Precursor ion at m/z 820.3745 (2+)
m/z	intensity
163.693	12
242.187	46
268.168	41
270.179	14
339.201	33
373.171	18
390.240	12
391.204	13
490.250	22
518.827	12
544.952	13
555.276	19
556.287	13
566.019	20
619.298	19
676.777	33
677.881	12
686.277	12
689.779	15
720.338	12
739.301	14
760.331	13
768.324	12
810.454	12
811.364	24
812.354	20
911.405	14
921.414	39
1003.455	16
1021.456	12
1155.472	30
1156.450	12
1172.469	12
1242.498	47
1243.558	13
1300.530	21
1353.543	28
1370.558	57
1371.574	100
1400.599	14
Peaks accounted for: 242.187: a2, 270.179: b2, 373.171: y3-H2O, 490.250: y4, 619.298: y5, 676.777: y11-H2O²⁺, 811.364: p-H2O²⁺, 911.405: y7, 1003.455: b8-H2O, 1021.456: b8, 1155.472: y9, 1242.498: y10, 1353.543: y11-NH3, 1370.558: y11
First choice: (+57.02)-VLQSDEYEEVEDK
Match probability: 0.45

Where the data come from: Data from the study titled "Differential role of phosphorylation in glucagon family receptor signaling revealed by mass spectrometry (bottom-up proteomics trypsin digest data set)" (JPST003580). Source organism: Homo sapiens. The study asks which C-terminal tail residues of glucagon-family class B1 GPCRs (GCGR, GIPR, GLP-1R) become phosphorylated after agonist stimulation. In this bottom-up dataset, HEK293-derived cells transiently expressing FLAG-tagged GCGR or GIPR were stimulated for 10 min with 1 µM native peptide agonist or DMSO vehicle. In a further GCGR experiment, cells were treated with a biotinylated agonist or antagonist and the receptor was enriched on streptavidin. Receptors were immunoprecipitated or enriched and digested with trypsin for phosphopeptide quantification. Sample details: strain: FreeStyle 293-F; material: cells; treatment: vehicle (DMSO); time: 10 min. Enzyme: trypsin.